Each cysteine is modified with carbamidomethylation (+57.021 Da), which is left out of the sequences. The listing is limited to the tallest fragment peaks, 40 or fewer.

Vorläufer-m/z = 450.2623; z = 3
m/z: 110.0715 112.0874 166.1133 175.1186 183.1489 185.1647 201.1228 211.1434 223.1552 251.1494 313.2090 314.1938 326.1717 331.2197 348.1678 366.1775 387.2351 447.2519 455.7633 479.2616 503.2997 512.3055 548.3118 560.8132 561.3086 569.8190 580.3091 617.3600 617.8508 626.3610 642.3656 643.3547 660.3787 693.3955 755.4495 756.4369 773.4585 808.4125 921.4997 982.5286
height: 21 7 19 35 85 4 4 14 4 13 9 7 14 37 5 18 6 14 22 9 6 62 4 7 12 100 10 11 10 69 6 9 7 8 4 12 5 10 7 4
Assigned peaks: 175.1186 -> y(1) +R, 331.2197 -> y(2) +R, 166.1133 -> y(2)++, 660.3787 -> y(5) +TLD, 773.4585 -> y(6) +L, 387.2351 -> y(6)++, 455.7633 -> y(7)++ +H, 512.3055 -> y(8)++ +I, 569.8190 -> y(9)++ +D, 626.3610 -> y(10)++ +I, 211.1434 -> b(2) +PI, 326.1717 -> b(3) +D, 313.2090 -> y(2)-H2O, 314.1938 -> y(2)-NH3, 642.3656 -> y(5)-H2O, 643.3547 -> y(5)-NH3, 755.4495 -> y(6)-H2O, 756.4369 -> y(6)-NH3, 447.2519 -> y(7)-NH3++, 503.2997 -> y(8)-H2O++, 560.8132 -> y(9)-H2O++, 561.3086 -> y(9)-NH3++, 617.3600 -> y(10)-H2O++, 617.8508 -> y(10)-NH3++, 183.1489 -> a(2), 223.1552 -> int IH-CO, 251.1494 -> int IH, 366.1775 -> int DIH, 479.2616 -> int IDIH, 110.0715 -> immonium H, 112.0874 -> immonium R-NH3
Rank 1: PIDIHLTLDRR [0.99]
PTMs: none
Mass error: +2.1 ppm
Matched intensity: 92%
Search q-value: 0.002
Protein's organism: Bacillus atrophaeus
Precursor neutral mass: 1347.765 Da
Cleavage: one end was not made by the enzyme

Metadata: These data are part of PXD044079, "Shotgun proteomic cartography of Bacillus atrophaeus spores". Organism of origin: Bacillus atrophaeus ATCC 9372. Experimental condition: strain: ATCC 9372; material: spores; extract: SDS-PAGE single band, trypsin digest. Enzymatic digestion was performed using trypsin. What were the spectra measured on? Q Exactive HF.